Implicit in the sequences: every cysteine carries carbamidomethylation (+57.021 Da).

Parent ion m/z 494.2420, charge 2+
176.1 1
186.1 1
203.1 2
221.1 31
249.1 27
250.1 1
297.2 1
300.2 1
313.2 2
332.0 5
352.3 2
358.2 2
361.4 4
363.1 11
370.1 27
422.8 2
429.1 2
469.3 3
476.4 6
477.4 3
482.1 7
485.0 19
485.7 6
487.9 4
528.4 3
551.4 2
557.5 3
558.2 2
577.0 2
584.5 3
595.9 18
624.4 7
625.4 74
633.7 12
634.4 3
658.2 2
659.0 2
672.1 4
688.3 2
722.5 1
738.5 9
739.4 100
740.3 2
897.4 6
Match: TFNPVEDR(+10)
Confidence: 99%
Formula: C36[13C]6H64N8[15N]4O15
Theoretical neutral mass: 986.4697 Da
Precursor mass error: -0.2 ppm
Intensity explained: 70%
Cleavages seen: 5 of 7
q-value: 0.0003
Organism: Staphylococcus aureus
Neutral mass: 986.469 Da
Residues whose order the peaks leave open: T1-F2, D7-R8
Ion assignments: 221.1 -> a2, 249.1 -> b2, 300.2 -> y2, 363.1 -> b3, 370.1 -> y6 2+, 429.1 -> y3, 485.0 -> precursor-H2O 2+, 528.4 -> y4, 625.4 -> y5, 688.3 -> b6, 739.4 -> y6, 740.3 -> y6 isotope

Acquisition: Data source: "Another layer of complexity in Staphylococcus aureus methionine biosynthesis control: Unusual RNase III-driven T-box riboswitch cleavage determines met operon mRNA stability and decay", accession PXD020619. Material from Staphylococcus aureus subsp. aureus str. Newman was analysed. Sample details: strain: Newman; material: cells; medium: chemically defined medium without methionine; treatment: methionine addition after methionine deprivation; dose: 10 mM methionine. Protein cleavage by trypsin. The fragment scans are low resolution (about ±0.5 m/z).